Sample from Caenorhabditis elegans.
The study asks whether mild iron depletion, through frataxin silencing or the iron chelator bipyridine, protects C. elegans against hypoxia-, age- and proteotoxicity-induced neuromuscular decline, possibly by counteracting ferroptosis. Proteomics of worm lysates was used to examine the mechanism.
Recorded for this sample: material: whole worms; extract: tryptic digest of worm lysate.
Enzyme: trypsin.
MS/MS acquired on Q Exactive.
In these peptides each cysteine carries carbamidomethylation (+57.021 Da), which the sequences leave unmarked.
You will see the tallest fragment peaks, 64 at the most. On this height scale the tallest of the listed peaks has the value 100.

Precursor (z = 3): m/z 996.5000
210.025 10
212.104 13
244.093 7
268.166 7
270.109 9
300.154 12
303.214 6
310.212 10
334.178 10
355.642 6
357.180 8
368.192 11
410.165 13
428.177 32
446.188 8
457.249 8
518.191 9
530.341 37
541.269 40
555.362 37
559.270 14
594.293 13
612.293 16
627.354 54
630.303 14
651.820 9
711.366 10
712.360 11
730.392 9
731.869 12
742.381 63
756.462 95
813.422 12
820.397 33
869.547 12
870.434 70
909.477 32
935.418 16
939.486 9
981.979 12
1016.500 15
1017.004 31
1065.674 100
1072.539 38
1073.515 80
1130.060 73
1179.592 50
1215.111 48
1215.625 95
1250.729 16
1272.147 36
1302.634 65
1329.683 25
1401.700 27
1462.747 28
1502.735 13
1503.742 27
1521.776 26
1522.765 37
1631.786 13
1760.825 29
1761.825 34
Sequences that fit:
#1 GTATDIAVLNASIEETVTEYTYDNLRK (confident, 99%)
Formula: C129H207N33O48
Calculated mass: 2986.4771 Da
Explained intensity: 45%
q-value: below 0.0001
From protein: Acetoacetyl-CoA synthetase (sur-5, Q21166)
Location: 138-164
Taxon: Caenorhabditis elegans
Observed mass: 2986.478 Da
Order taken from the database: G1-D5, A11-I13, T18-E19, T21-D23, N24-L25, R26-K27
Peak identities: b3-H2O = 212.10, int DIA = 300.15, y2 = 303.21, b5-H2O = 428.18, b5 = 446.19, y4 = 530.34, b6 = 559.27, b7-H2O = 612.29, y5-H2O = 627.35, b7 = 630.30, y10++ = 651.82, b8-H2O = 711.37, y7 = 909.48, y17++ = 1016.50, y17++ isotope = 1017.00, y8 = 1072.54, y18++ = 1073.52, y19++ = 1130.06, y20++ = 1179.59, y21++ = 1215.11, y10 = 1302.63, y11 = 1401.70, y12 = 1502.74, y13 = 1631.79, y14 = 1760.83, y14 isotope = 1761.83